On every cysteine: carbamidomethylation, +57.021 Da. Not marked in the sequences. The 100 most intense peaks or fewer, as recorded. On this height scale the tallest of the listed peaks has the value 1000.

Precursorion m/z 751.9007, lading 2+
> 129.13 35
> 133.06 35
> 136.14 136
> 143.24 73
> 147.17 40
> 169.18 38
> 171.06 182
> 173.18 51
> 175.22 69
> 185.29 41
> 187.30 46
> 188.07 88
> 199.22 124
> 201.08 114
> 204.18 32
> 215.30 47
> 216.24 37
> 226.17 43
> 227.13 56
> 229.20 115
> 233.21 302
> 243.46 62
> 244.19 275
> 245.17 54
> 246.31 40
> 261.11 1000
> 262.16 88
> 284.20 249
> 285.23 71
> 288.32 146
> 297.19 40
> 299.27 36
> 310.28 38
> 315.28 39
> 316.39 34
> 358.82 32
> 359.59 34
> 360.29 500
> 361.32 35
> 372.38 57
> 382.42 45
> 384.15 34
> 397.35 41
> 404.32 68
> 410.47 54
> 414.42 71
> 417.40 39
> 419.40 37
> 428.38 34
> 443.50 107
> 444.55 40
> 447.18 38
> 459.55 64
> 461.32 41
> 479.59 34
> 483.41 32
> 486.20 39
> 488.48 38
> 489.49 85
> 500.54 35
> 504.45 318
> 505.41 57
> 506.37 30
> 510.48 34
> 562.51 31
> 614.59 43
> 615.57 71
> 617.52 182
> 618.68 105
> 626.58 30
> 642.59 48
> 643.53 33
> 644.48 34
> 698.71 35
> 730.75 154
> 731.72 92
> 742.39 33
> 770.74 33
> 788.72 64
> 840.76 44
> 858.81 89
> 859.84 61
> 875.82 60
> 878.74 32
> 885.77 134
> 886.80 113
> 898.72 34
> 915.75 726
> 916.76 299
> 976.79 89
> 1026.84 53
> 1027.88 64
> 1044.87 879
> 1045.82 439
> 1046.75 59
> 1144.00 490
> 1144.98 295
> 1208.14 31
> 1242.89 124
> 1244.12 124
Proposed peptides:
* MEVVEGQLLSEIR | near certain, 99%
Chemical formula: C64H111N17O22S
Monoisotopic mass: 1501.7810 Da
Precursor error: +3.9 ppm
Share of listed intensity explained: 57%
Cleavages seen: 11 of 12
Neutral mass: 1501.787 Da
Order taken from the database: M1-E2
Peaks accounted for: y1 at 175.22; y2 at 288.32; y3 at 417.40; y4 at 504.45; y5 at 617.52; y6 at 730.75; y7 at 858.81; y8 at 915.75; y9 at 1044.87; y10 at 1144.00; y11 at 1242.89; b2 at 261.11; b3 at 360.29; b4 at 459.55; y8-NH3 at 898.72; a2 at 233.21; b3 isotope at 361.32; y4 isotope at 505.41; y6 isotope at 731.72; y7 isotope at 859.84; y8 isotope at 916.76; y9 isotope at 1045.82; y10 isotope at 1144.98

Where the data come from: The sample comes from Sus scrofa domesticus. Enzyme: trypsin. Setup: Orbitrap Fusion, HCD. Fragments were measured at unit resolution, so match them within 0.5 m/z.